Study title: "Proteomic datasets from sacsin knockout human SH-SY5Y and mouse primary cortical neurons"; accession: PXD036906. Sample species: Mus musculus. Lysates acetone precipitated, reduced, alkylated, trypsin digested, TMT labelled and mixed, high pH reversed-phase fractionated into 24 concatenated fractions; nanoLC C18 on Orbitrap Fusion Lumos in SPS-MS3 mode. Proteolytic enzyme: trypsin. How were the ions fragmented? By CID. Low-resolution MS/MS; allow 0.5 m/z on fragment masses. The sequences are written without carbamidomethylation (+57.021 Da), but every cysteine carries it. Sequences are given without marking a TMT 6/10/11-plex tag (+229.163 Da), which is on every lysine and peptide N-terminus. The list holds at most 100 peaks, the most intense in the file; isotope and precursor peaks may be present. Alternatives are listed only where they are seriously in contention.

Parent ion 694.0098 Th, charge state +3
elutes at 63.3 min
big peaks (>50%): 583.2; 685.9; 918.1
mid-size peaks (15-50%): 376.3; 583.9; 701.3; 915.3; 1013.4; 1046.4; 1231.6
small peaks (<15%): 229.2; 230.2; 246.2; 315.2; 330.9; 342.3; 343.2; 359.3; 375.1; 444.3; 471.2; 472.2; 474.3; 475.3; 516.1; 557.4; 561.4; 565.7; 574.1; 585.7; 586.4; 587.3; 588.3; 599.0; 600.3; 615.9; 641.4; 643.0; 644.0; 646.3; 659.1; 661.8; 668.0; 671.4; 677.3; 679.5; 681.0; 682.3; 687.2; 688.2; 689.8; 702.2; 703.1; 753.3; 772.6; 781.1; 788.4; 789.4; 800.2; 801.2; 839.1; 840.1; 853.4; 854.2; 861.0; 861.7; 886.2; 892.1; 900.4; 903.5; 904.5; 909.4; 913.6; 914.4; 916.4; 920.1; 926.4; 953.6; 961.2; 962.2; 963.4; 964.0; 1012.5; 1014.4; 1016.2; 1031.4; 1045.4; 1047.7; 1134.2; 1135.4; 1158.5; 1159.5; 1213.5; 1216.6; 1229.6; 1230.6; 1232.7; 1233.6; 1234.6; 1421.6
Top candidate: EGGIDVDTFQEREEAR, 99%
Monoisotopic mass: 2079.0072 Da
Error: +0.2 ppm
Matched intensity: 40%
Bonds covered: 7 of 15
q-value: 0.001
Annotation:
mz,ion
246.2,y2
359.3,b1
375.1,y3
583.2,y9^2
701.3,b5
702.2,b5 isotope
789.4,y6
853.4,b13^2
900.4,y7-NH3
915.3,b7
916.4,b7 isotope
918.1,b14^2
953.6,b15^2
1046.4,y8-H2O